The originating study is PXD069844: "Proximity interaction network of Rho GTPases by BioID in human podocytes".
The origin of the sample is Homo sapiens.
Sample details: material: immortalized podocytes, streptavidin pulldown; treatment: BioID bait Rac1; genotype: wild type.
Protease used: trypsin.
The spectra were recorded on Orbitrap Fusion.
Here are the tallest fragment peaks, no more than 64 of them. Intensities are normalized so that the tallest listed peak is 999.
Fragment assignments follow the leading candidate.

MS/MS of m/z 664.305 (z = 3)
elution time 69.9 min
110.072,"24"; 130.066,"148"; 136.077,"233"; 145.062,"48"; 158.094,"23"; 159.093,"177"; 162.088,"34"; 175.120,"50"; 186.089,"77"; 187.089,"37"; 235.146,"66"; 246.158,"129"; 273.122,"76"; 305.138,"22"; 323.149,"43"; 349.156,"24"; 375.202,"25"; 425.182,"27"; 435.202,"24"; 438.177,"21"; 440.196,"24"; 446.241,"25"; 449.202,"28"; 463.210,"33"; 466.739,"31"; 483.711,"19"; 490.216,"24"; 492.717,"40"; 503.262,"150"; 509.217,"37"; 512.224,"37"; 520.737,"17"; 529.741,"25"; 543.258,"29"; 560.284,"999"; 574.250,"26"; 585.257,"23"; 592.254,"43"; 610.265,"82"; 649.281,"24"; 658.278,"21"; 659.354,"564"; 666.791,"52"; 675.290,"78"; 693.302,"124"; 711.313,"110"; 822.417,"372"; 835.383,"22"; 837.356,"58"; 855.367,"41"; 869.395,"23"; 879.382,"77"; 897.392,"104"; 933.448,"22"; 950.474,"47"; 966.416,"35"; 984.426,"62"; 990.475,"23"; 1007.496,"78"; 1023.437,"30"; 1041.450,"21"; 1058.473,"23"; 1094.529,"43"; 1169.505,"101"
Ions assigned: y1 = 175.120, y2 = 246.158, y3 = 375.202, y4 = 446.241, y5 = 503.262, y6 = 560.284, y7 = 659.354, y8 = 822.417, y9 = 950.474, y10 = 1007.496, y11 = 1094.529, b2 = 186.089, b3 = 323.149, b4 = 438.177, b5 = 509.217, b6 = 610.265, b7 = 711.313, b8 = 897.392, b8++ = 449.202, b9 = 984.426, b9++ = 492.717, b10 = 1041.450, b11 = 1169.505, b11++ = 585.257, b12++ = 666.791, y6-NH3 = 543.258, y9-NH3 = 933.448, y9-H2O++ = 466.739, y10-NH3 = 990.475, b3-H2O = 305.138, b6-H2O = 592.254, b7-H2O = 693.302, b8-H2O = 879.382, b8-H2O++ = 440.196, b9-H2O = 966.416, b9-H2O++ = 483.711, b10-H2O = 1023.437, b10-H2O++ = 512.224, b12-NH3++ = 658.278, a2 = 158.094, a8 = 869.395, internal SG = 145.062, internal SGQ = 273.122, internal GQY = 349.156, internal HS(fo)AT = 425.182, imm(H) = 110.072, imm(Y) = 136.077, imm(W) = 159.093
Best hit: NAHS(fo)ATTWSGQYVGGAEAR
Match probability: 0.90
Modified residues: formylation on S4; Matched intensity: 87%; Bonds covered: 17 of 18; Protein's organism: Streptomyces avidinii